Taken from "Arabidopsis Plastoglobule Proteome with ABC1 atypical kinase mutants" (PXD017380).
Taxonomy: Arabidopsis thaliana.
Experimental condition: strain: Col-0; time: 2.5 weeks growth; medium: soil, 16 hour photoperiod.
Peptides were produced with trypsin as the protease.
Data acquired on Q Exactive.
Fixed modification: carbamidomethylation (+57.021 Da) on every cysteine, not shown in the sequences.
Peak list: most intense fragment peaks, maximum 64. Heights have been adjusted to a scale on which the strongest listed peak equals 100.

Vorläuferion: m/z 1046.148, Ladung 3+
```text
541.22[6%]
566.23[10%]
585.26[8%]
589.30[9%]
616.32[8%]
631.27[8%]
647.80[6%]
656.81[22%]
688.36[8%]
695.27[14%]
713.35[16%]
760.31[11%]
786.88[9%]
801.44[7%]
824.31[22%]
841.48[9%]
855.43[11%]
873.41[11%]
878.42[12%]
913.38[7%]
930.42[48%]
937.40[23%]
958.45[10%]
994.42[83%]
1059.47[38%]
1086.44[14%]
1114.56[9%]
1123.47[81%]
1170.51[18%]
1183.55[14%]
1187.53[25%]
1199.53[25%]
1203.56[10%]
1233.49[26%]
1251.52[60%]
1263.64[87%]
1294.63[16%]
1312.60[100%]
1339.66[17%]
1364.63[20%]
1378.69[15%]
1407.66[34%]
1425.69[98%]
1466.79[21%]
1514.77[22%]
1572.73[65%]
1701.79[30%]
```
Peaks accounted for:
- y(4), 566.23
- y(5), 695.27
- y(6), 824.31
- y(7), 937.40
- y(8), 994.42
- y(9), 1123.47
- y(10), 1251.52
- b(11), 1086.44
- b(12), 1199.53
- b(13), 1312.60
- b(13)++, 656.81
- b(14), 1425.69
- b(14)++, 713.35
- b(15), 1572.73
- b(15)++, 786.88
- b(16), 1701.79
- y(5)-CH4SO, 631.27
- y(8)-CH4SO, 930.42
- y(9)-CH4SO, 1059.47
- y(10)-H2O, 1233.49
- b(13)-H2O++, 647.80
- b(14)-H2O, 1407.66
Rank 1: EADTSASTGHELLLFEALQEGLEEEM[Oxidation]DR
Conf.: fairly confident
Mods: oxidation on M26
Theoretical neutral mass: 3135.4190 Da
Bond coverage: 13 of 27
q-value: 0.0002
Observed mass: 3135.422 Da
Order taken from the database: E1-E11, A17-L18, E25-R28